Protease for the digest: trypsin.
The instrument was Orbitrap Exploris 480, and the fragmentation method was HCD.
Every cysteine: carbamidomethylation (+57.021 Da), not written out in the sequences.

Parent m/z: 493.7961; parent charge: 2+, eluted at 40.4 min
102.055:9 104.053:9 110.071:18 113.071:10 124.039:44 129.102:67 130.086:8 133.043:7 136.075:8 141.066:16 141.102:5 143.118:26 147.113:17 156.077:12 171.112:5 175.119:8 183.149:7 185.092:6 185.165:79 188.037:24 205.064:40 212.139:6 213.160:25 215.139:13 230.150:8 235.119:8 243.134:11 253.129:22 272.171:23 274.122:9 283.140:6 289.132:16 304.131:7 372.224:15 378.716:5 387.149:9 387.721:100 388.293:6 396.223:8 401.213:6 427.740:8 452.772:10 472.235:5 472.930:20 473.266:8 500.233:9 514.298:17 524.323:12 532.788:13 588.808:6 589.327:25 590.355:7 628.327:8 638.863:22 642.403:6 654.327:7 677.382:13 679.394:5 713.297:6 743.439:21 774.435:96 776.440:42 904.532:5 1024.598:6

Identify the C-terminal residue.
K, lysine.

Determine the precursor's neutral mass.
985.578 Da, obtained as 2 × (m/z − 1.00728).

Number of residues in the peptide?
Length: 9 residues.

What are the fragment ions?
147.11 y1 | 388.29 y3 | 590.36 y5 | 677.38 y6 | 774.44 y7 | 387.72 y7++ | 213.16 b2 | 129.10 y1-H2O | 130.09 y1-NH3 | 378.72 y7-H2O++ | 185.17 a2 | 387.15 int(PSSD) | 500.23 int(PSSDI) | 628.33 int(PSSDIK)

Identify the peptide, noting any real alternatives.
{"VIPSSDIKK": "99%"}

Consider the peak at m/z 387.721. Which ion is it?
It is y7++ at m/z 387.721: the last 7 residues (PSSDIKK), charge 2+.

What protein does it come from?
Large ribosomal subunit protein uL14 (rplN, A0A139L2W5, Bacteroides intestinalis), residues 46 to 54.

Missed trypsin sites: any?
The chain stayed uncut after K8, which makes 1.